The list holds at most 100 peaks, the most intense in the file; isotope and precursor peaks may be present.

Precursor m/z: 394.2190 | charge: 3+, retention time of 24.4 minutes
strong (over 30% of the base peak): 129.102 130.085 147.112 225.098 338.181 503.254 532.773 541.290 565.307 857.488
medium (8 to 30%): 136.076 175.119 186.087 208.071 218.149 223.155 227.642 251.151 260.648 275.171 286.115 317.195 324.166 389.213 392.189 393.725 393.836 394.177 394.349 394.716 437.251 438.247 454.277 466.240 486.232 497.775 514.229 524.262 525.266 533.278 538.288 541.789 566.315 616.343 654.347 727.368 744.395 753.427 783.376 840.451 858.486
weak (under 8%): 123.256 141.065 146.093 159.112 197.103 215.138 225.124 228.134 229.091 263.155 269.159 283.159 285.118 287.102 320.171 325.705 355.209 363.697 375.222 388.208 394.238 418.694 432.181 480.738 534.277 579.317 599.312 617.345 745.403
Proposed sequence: VSHLQLNNGAK [99%]
Chemical formula: C50H85N17O16 | Protein match: aldose reductase (Akr1b1, G3HH30) | Organism: Cricetulus griseus | Neutral mass: 1179.635 Da
Explained peaks: y1-H2O+ 129.102; y1-NH3+ 130.085; y1+ 147.112; a2+ 159.112; SH-CO internal 197.103; y2+ 218.149; HL-CO internal 223.155; SH internal 225.098; LN internal 228.134; NN internal 229.091; HL internal 251.151; y3+ 275.171; b5++ 283.159; NNG internal 286.115; SHL-H2O internal 320.171; b3+ 324.166; SHL internal 338.181; b7-NH3++ 388.208; y4+ 389.213; b4+ 437.251; SHLQ internal 466.240; y5-NH3+ 486.232; y9++ 497.775; y5+ 503.254; y10-NH3++ 532.773; y10-NH3++ M+1 533.278; y10++ 541.290; y10++ M+1 541.789; b5+ 565.307; b5+ M+1 566.315; y6-NH3+ 599.312; y6+ 616.343; y6+ M+1 617.345; y7-NH3+ 727.368; y7+ 744.395; y7+ M+1 745.403; y8-NH3+ 840.451; y8+ 857.488; y8+ M+1 858.486

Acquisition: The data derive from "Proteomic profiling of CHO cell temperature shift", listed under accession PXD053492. The specimen is from Cricetulus griseus. Sample details: strain: CHO-K1 (monoclonal antibody producing); material: cells; medium: SFM-II; treatment: temperature shift to 31 °C. Protein cleavage by trypsin. Run on Orbitrap Eclipse, fragmented with HCD.